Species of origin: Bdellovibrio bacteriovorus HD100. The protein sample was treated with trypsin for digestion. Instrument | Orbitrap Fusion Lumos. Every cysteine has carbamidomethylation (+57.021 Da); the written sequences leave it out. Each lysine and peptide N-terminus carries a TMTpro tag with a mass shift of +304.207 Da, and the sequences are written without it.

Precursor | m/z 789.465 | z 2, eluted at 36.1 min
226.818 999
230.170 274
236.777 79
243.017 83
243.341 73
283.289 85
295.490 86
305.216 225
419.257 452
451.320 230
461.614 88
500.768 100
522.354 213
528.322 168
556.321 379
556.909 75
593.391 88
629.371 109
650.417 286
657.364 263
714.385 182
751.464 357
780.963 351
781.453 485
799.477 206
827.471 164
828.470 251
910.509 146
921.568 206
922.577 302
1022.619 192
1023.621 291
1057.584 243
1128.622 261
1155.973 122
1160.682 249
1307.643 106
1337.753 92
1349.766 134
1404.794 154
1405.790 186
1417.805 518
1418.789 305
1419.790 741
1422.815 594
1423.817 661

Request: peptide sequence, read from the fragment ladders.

A precursor at m/z 789.465 with charge 2+ means a neutral mass of 1576.915 Da.

y series from the C-terminal end, starting value H2O + H+ (19.018):
y1 451.320: +432.302 = K(+304.21)
y2 522.354: +71.034 = A
y3 593.391: +71.037 = A
y4 650.417: +57.026 = G
y5 751.464: +101.047 = T
y7 921.568: +170.104 = possibly A + V, or G + L/I
y8 1022.619: +101.051 = T
The whole peptide (MH+) lies 555.30 above the last y ion, matching possibly H + N, after taking off the terminal +304.21

b ions read from the N-terminal end; the starting point is a proton (1.007):
b1 419.257: +418.250 = N with the terminal +304.21
b2 556.321: +137.064 = H
b3 657.364: +101.043 = T
b4 714.385: +57.021 = G
b5 827.471: +113.086 = L/I

Result: NHTGITGAAK, 1576.918 Da (calculated). The steps do not tell L from I, so the letters chosen there are not shown by the ladders.

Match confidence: 99%
Fragment ions:
305.216 cleaved tag
419.257 b1
451.320 y1
522.354 y2
528.322 a2
556.321 b2
593.391 y3
629.371 a3
650.417 y4
657.364 b3
714.385 b4
751.464 y5
799.477 a5
827.471 b5
910.509 b6-H2O
921.568 y7
1022.619 y8